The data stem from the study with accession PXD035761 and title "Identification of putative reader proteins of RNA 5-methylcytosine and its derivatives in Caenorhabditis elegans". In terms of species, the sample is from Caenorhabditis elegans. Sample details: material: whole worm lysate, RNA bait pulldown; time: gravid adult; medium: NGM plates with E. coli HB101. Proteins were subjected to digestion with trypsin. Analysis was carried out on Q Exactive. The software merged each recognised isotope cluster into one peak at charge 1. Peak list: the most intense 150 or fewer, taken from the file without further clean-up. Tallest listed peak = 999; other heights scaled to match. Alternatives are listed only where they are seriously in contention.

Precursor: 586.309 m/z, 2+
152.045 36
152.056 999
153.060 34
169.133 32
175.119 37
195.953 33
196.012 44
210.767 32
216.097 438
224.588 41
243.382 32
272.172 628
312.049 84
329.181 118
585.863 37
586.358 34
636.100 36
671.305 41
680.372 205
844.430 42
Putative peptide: TNIYPVPDPR
Match confidence: secure, 99%
Modifications: none; Molecular formula: C53H82N14O16; Monoisotopic mass: 1170.6033 Da; Cleavages seen: 5 of 9; Neutral mass: 1170.603 Da; Residues the ladder does not order: T1-N2, P5-D8
Fragment annotation:
175.12	y1
216.10	b2
272.17	y2
329.18	b3
680.37	y6